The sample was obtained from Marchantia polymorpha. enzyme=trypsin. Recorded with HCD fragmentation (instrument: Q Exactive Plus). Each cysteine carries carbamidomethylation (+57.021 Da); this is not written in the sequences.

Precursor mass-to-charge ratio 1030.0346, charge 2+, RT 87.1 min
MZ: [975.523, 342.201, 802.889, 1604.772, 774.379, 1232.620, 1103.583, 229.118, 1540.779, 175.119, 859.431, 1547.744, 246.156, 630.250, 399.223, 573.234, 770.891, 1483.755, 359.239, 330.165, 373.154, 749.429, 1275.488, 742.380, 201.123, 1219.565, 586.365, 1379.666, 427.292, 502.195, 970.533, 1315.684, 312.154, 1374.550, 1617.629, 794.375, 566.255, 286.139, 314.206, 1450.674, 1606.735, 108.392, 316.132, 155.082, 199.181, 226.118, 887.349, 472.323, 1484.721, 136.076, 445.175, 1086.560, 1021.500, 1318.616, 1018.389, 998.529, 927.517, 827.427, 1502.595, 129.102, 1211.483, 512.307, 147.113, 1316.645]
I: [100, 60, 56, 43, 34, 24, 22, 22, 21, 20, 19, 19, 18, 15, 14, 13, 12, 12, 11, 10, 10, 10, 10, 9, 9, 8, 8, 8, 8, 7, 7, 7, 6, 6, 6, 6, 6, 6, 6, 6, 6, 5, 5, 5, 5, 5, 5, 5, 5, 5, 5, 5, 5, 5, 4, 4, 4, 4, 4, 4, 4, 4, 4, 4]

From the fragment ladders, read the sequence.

The precursor has m/z 1030.0346 and charge 2+, which gives a neutral mass of 2058.055 Da.

y ions in order from the C-terminus, measured from water plus a proton (19.018):
y1 175.119: +156.101 = R
y2 246.156: +71.037 = A
y3 359.239: +113.083 = L/I
y4 472.323: +113.084 = L/I
y5 586.365: +114.042 = N
y6 749.429: +163.064 = Y
y8 975.523: +226.094 = tentatively E + P, order unknown
y9 1103.583: +128.060 = Q
y10 1232.620: +129.037 = E
y11 1379.666: +147.046 = M(+15.99)
y13 1547.744: +168.078 = tentatively A + P, order unknown
y14 1604.772: +57.028 = G
Intact peptide (MH+) less the final y ion: 454.29 = a gap, left open

In the b series, reading runs from the N-terminus and begins at a proton (1.007):
b2 229.118: +228.111 = tentatively D + L/I, or E + V, or M + P, order unknown
b3 342.201: +113.083 = L/I
b5 512.307: +170.106 = tentatively A + V, or G + L/I, order unknown
b? 827.427: +315.120 = tentatively E + W, order unknown

Across the two ladders, b 342.201 to the complement of y 1604.772: 113.10 = L/I

These steps get as far as <gap 228.111>LLG<gap 168.078>M(ox)EQ<gap 226.094>YNLLAR, leaving the gaps open. Each L may be isoleucine.

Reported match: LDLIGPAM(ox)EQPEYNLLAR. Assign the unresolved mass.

- LD: calculated 228.111, observed 228.111
- PA: calculated 168.090, observed 168.078
- PE: calculated 226.095, observed 226.094
Its calculated mass is 2058.046 Da, and the precursor gives 2058.055.

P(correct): 99%
Interpreted peaks: 136.076 = Imm-Y | 155.082 = internal-GP | 175.119 = y1+ | 201.123 = a2+ | 226.118 = internal-QP | 229.118 = b2+ | 246.156 = y2+ | 314.206 = a3+ | 316.132 = internal-PAM(ox) | 342.201 = b3+ | 359.239 = y3+ | 373.154 = internal-GPAM(ox) | 399.223 = internal-DLIG | 445.175 = internal-PAM(ox)E | 472.323 = y4+ | 502.195 = internal-M(ox)EQP | 512.307 = b5+ | 573.234 = internal-PAM(ox)EQ | 586.365 = y5+ | 742.380 = y13-CH4SO++ | 749.429 = y6+ | 770.891 = y14-CH4SO++ | 774.379 = y13++ | 794.375 = y14-NH3++ | 802.889 = y14++ | 827.427 = b8+ | 859.431 = y15++ | 975.523 = y8+ | 1086.560 = y9-NH3+ | 1103.583 = y9+ | 1232.620 = y10+ | 1379.666 = y11+ | 1483.755 = y13-CH4SO+ | 1540.779 = y14-CH4SO+ | 1547.744 = y13+ | 1604.772 = y14+